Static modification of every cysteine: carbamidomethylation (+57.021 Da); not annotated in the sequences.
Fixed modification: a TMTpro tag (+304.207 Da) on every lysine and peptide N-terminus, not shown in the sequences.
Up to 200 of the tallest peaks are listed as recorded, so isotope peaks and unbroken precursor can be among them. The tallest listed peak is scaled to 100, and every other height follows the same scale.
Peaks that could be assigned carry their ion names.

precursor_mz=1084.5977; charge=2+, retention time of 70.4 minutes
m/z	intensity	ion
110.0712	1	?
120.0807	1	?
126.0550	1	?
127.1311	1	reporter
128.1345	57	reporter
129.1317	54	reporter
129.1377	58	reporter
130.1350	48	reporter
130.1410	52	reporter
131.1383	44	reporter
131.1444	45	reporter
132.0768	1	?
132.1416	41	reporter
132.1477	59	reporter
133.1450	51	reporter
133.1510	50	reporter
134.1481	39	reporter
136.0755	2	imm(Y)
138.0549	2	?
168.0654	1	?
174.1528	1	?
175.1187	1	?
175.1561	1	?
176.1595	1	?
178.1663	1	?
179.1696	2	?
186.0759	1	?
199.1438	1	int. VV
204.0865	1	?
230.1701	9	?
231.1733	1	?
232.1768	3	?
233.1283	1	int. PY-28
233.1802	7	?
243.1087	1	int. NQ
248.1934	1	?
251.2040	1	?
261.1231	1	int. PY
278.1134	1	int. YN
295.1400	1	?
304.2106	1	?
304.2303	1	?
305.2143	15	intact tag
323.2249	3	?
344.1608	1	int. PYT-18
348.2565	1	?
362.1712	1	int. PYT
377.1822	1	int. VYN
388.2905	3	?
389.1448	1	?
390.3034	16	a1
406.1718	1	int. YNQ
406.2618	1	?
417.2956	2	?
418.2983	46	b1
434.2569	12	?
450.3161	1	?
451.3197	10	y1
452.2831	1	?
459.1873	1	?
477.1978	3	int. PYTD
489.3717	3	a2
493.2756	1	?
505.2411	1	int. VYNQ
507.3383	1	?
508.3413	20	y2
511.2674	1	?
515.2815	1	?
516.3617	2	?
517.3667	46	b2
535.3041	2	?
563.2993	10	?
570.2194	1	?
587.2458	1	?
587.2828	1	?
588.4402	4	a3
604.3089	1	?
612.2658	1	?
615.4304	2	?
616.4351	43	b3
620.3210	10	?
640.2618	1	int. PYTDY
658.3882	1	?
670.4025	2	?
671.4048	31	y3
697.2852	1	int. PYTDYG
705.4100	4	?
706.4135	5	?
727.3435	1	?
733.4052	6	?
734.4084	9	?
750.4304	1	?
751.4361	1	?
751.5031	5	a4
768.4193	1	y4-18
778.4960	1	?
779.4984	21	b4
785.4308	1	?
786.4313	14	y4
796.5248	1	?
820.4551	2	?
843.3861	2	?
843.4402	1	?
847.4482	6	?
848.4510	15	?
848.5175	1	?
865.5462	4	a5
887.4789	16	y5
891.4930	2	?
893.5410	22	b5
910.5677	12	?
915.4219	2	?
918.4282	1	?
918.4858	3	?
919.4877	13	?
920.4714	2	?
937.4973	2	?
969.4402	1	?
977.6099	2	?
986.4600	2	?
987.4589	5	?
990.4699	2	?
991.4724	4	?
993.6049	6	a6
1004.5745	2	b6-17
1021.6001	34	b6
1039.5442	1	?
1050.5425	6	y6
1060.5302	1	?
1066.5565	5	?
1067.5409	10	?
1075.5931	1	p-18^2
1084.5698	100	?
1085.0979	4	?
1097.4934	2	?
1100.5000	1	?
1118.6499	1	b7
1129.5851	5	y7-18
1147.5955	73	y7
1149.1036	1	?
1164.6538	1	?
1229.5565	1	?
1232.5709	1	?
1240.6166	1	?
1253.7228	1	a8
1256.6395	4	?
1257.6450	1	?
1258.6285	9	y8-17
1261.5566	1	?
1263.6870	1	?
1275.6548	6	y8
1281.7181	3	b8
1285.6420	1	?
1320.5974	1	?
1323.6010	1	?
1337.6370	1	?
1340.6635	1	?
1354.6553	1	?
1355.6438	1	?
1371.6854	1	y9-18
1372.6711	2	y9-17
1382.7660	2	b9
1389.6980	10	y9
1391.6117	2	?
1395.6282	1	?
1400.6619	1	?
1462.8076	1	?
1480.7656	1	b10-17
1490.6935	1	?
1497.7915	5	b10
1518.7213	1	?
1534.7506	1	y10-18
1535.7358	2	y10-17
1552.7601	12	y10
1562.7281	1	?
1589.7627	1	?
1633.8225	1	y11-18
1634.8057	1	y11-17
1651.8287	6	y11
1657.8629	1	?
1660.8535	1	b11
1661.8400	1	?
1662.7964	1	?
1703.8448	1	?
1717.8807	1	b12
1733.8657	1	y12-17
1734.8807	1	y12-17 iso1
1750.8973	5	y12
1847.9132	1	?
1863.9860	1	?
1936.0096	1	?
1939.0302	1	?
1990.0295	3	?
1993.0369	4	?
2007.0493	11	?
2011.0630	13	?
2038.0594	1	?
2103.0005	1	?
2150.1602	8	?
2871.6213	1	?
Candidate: IVVYNQPYTDYGK
Probability: 0.99
Bond coverage: 12 of 12; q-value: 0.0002; Measured neutral mass: 2167.181 Da; Residues the ladder does not order: none

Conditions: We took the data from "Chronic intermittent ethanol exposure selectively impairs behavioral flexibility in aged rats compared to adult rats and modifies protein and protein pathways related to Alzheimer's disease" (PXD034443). The biological material was derived from Rattus norvegicus. Conditions of this sample: material: hippocampus; time: aged (70 weeks old at start); tmt mix: ethanol gavage and water gavage rats; fraction: 11. Enzyme used for proteolysis: trypsin. The spectra were recorded on Q Exactive HF.